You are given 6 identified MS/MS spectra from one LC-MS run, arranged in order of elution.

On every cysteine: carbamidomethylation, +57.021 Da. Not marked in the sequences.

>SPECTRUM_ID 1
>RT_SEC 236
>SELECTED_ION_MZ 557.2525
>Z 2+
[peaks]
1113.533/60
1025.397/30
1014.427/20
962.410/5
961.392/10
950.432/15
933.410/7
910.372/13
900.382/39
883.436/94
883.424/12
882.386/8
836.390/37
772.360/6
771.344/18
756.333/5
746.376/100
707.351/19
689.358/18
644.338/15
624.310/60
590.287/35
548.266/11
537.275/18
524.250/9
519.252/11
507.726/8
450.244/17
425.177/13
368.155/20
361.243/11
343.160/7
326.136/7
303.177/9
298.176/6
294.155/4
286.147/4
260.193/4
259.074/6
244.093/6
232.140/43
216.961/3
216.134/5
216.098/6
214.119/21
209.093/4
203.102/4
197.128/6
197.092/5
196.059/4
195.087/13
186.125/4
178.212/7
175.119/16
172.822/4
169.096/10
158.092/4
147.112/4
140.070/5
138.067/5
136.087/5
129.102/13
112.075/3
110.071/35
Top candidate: VNEM(+15.99)SSFQR - very high, 99%
Modified residues: oxidation on M4
What each peak is:
- y1-NH3, 158.092
- y1, 175.119
- a2, 186.125
- b2-NH3, 197.092
- b2, 214.119
- y2-NH3, 286.147
- y2, 303.177
- b3-NH3, 326.136
- b3, 343.160
- y3, 450.244
- y8++, 507.726
- y4, 537.275
- y5, 624.310
- y6-CH4SO, 707.351
- y6, 771.344
- y7-CH4SO, 836.390
- y7-H2O, 882.386
- y7, 900.382
- y8-CH4SO, 950.432
- y8, 1014.427

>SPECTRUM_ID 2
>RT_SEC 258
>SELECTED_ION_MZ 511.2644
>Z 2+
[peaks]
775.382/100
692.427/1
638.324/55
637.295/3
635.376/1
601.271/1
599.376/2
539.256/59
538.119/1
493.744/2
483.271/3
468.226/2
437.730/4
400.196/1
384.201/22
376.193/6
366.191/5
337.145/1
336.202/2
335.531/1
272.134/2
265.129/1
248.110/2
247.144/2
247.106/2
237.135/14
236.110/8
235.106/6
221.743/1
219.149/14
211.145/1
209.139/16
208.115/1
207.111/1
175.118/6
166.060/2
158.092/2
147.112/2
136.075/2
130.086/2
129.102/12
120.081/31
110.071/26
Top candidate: FVHVYSNR - very high, 99%
Modified residues: none
What each peak is:
- imm H, 110.071
- imm F, 120.081
- imm Y, 136.075
- y1-NH3, 158.092
- y1, 175.118
- internal-VH-CO, 209.139
- a2, 219.149
- internal-VH, 237.135
- b2, 247.144
- y2-NH3, 272.134
- internal-VHV, 336.202
- b3-H2O, 366.191
- y3, 376.193
- b3, 384.201
- internal-HVY, 400.196
- y7++, 437.730
- b4, 483.271
- y4, 539.256
- y5, 638.324
- y6, 775.382

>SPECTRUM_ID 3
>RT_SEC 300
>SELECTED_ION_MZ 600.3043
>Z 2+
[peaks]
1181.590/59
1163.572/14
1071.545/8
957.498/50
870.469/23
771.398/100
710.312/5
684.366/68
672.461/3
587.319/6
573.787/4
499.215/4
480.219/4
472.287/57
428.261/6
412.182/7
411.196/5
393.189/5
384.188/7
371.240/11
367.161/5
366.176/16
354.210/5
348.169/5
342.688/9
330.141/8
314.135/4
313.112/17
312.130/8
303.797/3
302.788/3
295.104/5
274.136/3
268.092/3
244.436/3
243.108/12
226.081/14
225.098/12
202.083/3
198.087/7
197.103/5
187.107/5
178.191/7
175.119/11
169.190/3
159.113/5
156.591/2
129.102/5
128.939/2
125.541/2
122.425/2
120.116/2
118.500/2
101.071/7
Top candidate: QNSVSSDIPPR - very high, 99%
Modified residues: none
What each peak is:
- a1, 101.071
- internal-SV-CO, 159.113
- y1, 175.119
- internal-SV, 187.107
- internal-NS, 202.083
- b2-H2O, 225.098
- b2-NH3, 226.081
- b2, 243.108
- b3-H2O, 312.130
- b3-NH3, 313.112
- b3, 330.141
- y6++, 342.688
- b4-H2O, 411.196
- b4-NH3, 412.182
- b5-NH3, 499.215
- y6, 684.366
- y7, 771.398
- y8, 870.469
- y9, 957.498
- y10, 1071.545

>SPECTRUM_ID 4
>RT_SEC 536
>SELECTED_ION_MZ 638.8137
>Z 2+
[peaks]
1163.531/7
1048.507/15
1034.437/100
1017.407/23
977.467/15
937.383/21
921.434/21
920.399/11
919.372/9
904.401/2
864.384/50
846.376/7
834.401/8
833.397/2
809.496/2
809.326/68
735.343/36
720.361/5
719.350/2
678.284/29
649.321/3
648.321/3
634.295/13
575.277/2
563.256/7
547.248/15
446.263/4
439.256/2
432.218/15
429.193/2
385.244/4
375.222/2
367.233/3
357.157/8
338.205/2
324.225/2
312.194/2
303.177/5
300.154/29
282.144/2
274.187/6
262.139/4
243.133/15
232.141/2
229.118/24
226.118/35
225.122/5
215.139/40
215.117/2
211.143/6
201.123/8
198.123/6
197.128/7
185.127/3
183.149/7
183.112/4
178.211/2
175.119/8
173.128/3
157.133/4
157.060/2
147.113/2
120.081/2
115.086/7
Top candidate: LDALETACEVR - very high, 99%
Modified residues: only the fixed ones
What each peak is:
- y1, 175.119
- a2, 201.123
- b2, 229.118
- y2, 274.187
- b3-H2O, 282.144
- b3, 300.154
- internal-DALE, 429.193
- y4, 563.256
- y5, 634.295
- y6, 735.343
- y7-H2O, 846.376
- y7, 864.384
- y8, 977.467
- y9, 1048.507
- y10, 1163.531

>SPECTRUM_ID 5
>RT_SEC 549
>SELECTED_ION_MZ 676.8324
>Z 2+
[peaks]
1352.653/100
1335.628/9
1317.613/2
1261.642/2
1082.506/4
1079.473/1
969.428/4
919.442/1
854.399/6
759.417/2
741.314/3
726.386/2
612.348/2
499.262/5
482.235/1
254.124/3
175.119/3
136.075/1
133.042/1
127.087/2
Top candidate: NRLDIFCCVR - very high, 99%
Modified residues: only the fixed ones
What each peak is:
- imm C(cam), 133.042
- y1, 175.119
- b2-NH3, 254.124
- b4-NH3, 482.235
- b4, 499.262
- b5, 612.348
- y5, 741.314
- b6, 759.417
- y6, 854.399
- b7, 919.442
- y7, 969.428
- b8, 1079.473
- y8, 1082.506
- p, 1352.653

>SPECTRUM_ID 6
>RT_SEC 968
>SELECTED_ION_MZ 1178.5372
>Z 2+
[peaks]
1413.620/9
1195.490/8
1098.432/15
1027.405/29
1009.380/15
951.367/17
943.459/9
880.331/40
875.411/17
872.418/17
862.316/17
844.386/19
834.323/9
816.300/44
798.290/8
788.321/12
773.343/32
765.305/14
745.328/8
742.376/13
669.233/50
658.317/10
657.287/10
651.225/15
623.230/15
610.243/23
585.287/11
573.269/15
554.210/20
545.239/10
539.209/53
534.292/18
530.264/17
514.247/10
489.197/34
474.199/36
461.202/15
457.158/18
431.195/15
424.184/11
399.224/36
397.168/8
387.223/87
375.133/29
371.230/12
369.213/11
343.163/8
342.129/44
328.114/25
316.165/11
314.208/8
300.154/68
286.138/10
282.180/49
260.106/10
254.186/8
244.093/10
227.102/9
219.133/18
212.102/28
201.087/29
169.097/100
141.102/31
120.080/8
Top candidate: AEVVMQDVAPNPDDPEDFPALS - very high, 99%
Modified residues: none
What each peak is:
- imm F, 120.080
- b2, 201.087
- y2, 219.133
- internal-PAL, 282.180
- internal-DVA, 286.138
- b3, 300.154
- internal-FPA, 316.165
- internal-PDD, 328.114
- internal-DPE, 342.129
- internal-QDV, 343.163
- y4-H2O, 369.213
- a4, 371.230
- internal-MQD, 375.133
- y4, 387.223
- b4, 399.224
- internal-PNPD, 424.184
- internal-DFPA, 431.195
- internal-DDPE, 457.158
- internal-VMQD, 474.199
- internal-PEDF, 489.197
- b5, 530.264
- y5, 534.292
- internal-PNPDD, 539.209
- internal-PDDPE, 554.210
- internal-PEDFPA, 657.287
- b6, 658.317
- internal-PDDPED, 669.233
- b7, 773.343
- b8, 872.418
- y8, 875.411
- b9, 943.459
- y13, 1413.620

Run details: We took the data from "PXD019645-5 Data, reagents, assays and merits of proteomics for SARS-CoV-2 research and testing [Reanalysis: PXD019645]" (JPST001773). Deep-scale proteomes of cell line models used in SARS-CoV-2 research (Calu-3, Caco-2, ACE2-transfected A549, Vero E6) and proteome changes upon viral infection of Vero E6 cells, reanalysed here. Cell lysate digested and fractionated offline (about 48 fractions); fractions analysed by LC-MS/MS on an Orbitrap Fusion Lumos, processed with MaxQuant. The proteins had been digested by trypsin. The instrument in this experiment was Orbitrap Fusion Lumos.